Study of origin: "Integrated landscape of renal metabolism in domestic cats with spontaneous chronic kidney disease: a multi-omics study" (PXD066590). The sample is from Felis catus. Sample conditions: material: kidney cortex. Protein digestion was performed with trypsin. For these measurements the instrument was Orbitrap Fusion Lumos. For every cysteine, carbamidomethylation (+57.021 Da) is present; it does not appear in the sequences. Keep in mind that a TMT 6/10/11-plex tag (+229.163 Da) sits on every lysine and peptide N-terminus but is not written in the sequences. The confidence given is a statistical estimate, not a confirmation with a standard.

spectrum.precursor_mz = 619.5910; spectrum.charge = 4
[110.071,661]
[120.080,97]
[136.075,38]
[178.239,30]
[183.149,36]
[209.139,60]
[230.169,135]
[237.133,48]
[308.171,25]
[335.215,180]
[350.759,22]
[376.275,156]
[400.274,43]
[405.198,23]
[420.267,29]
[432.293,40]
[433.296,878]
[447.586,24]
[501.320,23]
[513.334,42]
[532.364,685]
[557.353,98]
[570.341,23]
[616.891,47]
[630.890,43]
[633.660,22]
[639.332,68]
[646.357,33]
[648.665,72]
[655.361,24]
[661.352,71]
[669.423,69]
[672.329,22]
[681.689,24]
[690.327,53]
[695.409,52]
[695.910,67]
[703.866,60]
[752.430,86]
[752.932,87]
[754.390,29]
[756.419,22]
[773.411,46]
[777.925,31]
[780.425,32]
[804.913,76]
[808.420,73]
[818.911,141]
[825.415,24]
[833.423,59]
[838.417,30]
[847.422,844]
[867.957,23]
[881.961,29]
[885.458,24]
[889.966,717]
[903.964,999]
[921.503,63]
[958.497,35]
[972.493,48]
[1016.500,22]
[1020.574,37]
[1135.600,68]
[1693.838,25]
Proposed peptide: GITCFLVDRDTEGLHVGK, 0.99
PTMs: only the fixed ones; Theoretical neutral mass: 2474.3357 Da; Mass error: -0.3 ppm; Cleavages seen: 16 of 17; Source protein: Short/branched chain specific acyl-CoA dehydrogenase, mitochondrial (ACADSB, A0ABI7X857); Residues: 267-284; Species: Felis catus; Observed mass: 2474.335 Da; Stretches of unproven order: G1-I2
Identified fragments: 903.96: b14^2 | 433.30: y2 | 847.42: b13^2 | 532.36: y3 | 110.07: imm(H) | 335.22: y4^2 | 376.28: y1 | 818.91: b12^2 | 230.17: tag ion | 120.08: imm(F) | 808.42: b5 | 648.67: b15^3 | 661.35: b4 | 669.42: y4 | 1135.60: b8 | 921.50: b6 | 209.14: HV-CO internal | 703.87: b10^2 | 237.13: HV internal | 972.49: b15^2 | 400.27: b2 | 1020.57: b7 | 646.36: b9^2 | 780.43: a5 | 777.93: y12^2 | 838.42: b13-H2O^2 | 420.27: y6^2 | 754.39: b11^2 | 1693.84: b13 | 308.17: GLH internal | 447.59: y10^3 | 681.69: b16^3 | 501.32: b3